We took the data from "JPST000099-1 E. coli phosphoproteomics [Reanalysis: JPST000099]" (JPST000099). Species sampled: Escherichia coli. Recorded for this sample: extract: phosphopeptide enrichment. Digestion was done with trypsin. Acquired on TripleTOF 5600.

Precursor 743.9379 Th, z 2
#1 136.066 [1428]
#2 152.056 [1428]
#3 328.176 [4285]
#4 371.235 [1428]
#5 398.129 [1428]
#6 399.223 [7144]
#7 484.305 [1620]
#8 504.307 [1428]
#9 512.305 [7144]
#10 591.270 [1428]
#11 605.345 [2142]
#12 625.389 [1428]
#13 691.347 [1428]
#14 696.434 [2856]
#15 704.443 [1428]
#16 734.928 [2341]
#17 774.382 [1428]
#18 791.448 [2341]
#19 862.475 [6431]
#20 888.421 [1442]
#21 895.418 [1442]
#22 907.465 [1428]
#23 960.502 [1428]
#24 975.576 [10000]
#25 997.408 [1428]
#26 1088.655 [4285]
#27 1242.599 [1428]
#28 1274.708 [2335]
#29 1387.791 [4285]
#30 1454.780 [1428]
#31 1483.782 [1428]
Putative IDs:
#1 (me2)-ALDAIIASVTESLK(me2) [probable]
Modified residues: dimethylation on the N-terminus and dimethylation on K14 | Mass error: -2.8 ppm | Intensity explained: 65% | Protein's organism: Escherichia coli | Measured neutral mass: 1485.861 Da | Residues whose order the peaks leave open: D3-A4, S8-V9, E11-K14
Ions assigned:
y4: 504.307
y5 +T: 605.345
y7 +SV: 791.448
y8 +A: 862.475
y9 +I: 975.576
y10 +I: 1088.655
y12 +DA: 1274.708
y13 +L: 1387.791
b4: 399.223
b5 +I: 512.305
b6 +I: 625.389
b7 +A: 696.434
precursor-H2O 2+: 734.928